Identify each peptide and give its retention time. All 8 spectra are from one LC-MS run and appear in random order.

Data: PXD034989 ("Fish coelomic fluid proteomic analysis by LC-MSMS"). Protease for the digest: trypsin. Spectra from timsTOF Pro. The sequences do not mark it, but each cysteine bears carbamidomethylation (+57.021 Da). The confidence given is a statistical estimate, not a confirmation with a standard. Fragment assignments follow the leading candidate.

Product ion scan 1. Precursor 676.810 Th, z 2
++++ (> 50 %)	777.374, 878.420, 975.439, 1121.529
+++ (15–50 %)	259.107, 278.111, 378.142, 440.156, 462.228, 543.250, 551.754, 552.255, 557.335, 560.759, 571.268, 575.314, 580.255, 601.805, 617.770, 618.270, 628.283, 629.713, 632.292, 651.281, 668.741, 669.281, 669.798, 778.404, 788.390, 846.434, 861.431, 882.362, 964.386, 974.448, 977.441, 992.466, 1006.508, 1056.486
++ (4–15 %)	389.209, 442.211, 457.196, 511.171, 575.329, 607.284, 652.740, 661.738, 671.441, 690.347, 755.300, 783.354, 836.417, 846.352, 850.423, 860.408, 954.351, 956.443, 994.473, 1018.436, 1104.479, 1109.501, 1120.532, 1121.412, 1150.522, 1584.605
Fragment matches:
777.374 → y7
878.420 → y8
975.439 → y9-NH3
552.255 → y10-NH3^2
560.759 → y10^2
575.314 → y5
618.270 → y11-NH3^2 iso1
992.466 → y9
617.770 → y11-NH3^2
551.754 → y10-H2O^2
974.448 → y9-H2O
1120.532 → y10
860.408 → y8-H2O
690.347 → y6
Candidates:
1. TMQNTSDVETAR: almost certain
RT: 18.6 min

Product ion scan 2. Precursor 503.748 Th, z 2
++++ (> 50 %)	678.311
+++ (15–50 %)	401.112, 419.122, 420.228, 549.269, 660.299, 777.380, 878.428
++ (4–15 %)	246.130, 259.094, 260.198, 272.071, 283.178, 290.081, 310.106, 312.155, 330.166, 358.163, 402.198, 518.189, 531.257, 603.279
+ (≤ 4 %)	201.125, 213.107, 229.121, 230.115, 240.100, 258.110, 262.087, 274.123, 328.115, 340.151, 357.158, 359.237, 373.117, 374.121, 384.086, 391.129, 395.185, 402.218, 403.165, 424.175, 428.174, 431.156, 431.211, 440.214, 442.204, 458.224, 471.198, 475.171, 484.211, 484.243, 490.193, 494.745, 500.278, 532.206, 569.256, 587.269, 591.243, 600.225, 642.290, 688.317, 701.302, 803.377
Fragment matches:
678.311 → y5
777.380 → y6
549.269 → y4
420.228 → y3
660.299 → y5-H2O
401.112 → EEC-H2O internal
419.122 → EEC internal
878.428 → y7
531.257 → y4-H2O
290.081 → EC internal
358.163 → VEE internal
312.155 → TVE-H2O internal
272.071 → EC-H2O internal
518.189 → VEEC internal
330.166 → TVE internal
260.198 → y2
259.094 → EE internal
274.123 → CL internal
532.206 → EECL internal
569.256 → b6-H2O
494.745 → precursor-H2O^2
201.125 → TV internal
230.115 → b3
403.165 → ECL internal
340.151 → VEE-H2O internal
458.224 → b5
262.087 → EC-CO internal
587.269 → b6
440.214 → b5-H2O
402.218 → y3-H2O
Candidates:
1. GATVEECLK: almost certain
RT: 18.1 min

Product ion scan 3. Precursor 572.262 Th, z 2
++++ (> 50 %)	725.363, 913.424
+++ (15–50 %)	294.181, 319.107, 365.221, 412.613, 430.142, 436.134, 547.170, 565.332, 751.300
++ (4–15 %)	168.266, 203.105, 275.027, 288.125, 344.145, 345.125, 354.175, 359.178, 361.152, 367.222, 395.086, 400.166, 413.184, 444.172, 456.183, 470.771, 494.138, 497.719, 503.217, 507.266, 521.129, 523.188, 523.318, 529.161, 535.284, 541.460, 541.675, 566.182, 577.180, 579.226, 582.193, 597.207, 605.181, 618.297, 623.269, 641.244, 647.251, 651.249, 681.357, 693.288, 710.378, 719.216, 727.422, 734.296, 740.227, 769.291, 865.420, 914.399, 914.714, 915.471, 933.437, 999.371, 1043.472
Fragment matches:
913.424 → y8
725.363 → y6
565.332 → y5
365.221 → y3
294.181 → y2
203.105 → a2
361.152 → CSI internal
Candidates:
1. TEGMCSIAFK: almost certain
RT: 41.5 min

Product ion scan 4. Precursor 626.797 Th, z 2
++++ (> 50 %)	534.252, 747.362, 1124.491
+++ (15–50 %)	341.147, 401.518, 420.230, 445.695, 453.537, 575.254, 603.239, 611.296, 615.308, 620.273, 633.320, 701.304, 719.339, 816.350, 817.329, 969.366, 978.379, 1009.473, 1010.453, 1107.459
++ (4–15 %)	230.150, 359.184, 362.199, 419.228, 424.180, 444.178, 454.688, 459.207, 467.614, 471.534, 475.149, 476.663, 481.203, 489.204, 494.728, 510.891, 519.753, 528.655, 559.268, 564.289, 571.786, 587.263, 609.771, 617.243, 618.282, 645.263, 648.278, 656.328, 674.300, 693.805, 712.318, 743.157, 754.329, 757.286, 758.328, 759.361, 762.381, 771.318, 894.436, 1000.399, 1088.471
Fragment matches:
534.252 → y5
1124.491 → y10
747.362 → y7
1107.459 → y10-NH3
603.239 → b5-NH3
633.320 → y6
620.273 → b5
719.339 → b6
615.308 → y6-H2O
1009.473 → y9
341.147 → b3-H2O
816.350 → b7-H2O
817.329 → b7-NH3
362.199 → y3
894.436 → y8
618.282 → precursor-NH3^2
419.228 → y4
489.204 → b4-NH3
230.150 → y2-H2O
1088.471 → b10-H2O
Candidates:
1. KDDFNVDGNTK: almost certain
RT: 10.3 min

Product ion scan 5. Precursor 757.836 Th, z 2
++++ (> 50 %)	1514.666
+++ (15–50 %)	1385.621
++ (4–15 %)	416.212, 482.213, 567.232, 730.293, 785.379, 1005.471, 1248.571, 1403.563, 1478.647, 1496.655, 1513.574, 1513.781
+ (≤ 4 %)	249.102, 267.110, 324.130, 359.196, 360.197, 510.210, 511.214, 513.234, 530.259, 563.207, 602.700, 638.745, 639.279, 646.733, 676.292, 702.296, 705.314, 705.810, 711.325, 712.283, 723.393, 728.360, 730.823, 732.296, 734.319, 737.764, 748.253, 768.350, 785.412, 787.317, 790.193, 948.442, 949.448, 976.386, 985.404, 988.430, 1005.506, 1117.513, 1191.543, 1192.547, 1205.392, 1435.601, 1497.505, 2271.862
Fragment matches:
1514.666 → precursor
1385.621 → y13
785.379 → y8
1005.471 → y10
482.213 → a4
567.232 → b5
1248.571 → y12
416.212 → y4
730.293 → b6
712.283 → b6-H2O
787.317 → b7
530.259 → y5
1192.547 → y11 iso1
702.296 → a6
513.234 → y5-NH3
324.130 → b3
267.110 → b2
1191.543 → y11
359.196 → y3
728.360 → y7
510.210 → b4
711.325 → y7-NH3
768.350 → y8-NH3
988.430 → y10-NH3
249.102 → b2-H2O
948.442 → y9
985.404 → b9
Candidates:
1. (+42.01)-SHGWGYGPTNGPDK: almost certain
RT: 34.3 min

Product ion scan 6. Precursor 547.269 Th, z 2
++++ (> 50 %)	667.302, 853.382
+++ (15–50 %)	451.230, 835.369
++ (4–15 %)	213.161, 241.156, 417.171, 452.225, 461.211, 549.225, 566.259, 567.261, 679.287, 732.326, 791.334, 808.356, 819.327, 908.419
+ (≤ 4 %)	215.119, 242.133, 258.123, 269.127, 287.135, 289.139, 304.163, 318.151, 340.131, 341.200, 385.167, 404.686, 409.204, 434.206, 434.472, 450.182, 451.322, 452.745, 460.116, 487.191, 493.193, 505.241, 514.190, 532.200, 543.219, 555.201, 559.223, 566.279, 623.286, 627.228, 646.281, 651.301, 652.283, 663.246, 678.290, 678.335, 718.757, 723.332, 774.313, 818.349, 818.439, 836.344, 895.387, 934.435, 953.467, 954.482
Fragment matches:
853.382 → y6
667.302 → y5
451.230 → y3
835.369 → y6-H2O
549.225 → y4-NH3
566.259 → y4
241.156 → b2
213.161 → a2
287.135 → y2-NH3
434.206 → y3-NH3
493.193 → TDFE internal
836.344 → y6-NH3
934.435 → y7-H2O
304.163 → y2
Candidates:
1. (+42.01)-VVWTDFER: almost certain
RT: 85.2 min

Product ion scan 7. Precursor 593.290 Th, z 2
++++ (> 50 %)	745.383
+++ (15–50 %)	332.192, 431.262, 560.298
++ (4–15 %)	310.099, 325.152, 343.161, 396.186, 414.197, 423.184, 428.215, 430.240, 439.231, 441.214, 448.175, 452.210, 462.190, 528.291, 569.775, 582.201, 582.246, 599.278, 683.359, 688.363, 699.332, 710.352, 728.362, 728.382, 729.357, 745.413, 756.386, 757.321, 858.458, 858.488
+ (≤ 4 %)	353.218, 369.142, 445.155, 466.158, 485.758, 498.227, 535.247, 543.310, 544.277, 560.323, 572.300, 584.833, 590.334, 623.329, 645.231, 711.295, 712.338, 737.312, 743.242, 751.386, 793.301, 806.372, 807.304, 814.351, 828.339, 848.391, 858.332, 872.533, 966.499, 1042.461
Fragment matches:
745.383 → y7
332.192 → y3
431.262 → y4
560.298 → y5
728.362 → y7-NH3
858.458 → y8
688.363 → y6
428.215 → ELGQ internal
423.184 → b4-H2O
414.197 → GQEV internal
343.161 → EVN internal
325.152 → EVN-H2O internal
310.099 → b3-H2O
498.227 → b5
737.312 → b7-H2O
Candidates:
1. (-17.03)-QSELGQEVNAK: almost certain
RT: 34.7 min

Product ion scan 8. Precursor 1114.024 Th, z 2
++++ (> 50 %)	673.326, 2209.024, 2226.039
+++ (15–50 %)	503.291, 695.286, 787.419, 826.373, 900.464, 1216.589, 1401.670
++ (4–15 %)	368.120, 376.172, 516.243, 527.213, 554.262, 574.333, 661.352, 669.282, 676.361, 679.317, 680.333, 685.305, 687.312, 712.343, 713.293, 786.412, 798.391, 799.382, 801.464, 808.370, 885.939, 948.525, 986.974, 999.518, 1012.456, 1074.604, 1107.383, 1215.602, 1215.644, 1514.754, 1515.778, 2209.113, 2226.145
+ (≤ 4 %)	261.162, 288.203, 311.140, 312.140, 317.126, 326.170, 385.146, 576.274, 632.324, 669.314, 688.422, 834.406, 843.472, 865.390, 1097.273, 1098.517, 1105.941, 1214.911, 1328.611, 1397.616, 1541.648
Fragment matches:
673.326 → y6
1401.670 → y12
695.286 → b5-H2O
826.373 → b6
900.464 → y8
1215.602 → y11
786.412 → y7
713.293 → b5
1514.754 → y13
999.518 → y9
516.243 → ESWL internal
808.370 → b6-H2O
1012.456 → b7
527.213 → b4
885.939 → y15-NH3^2
576.274 → y5
311.140 → b2
Candidates:
1. FYESWLWTDVNLPSQADR: almost certain
RT: 89.2 min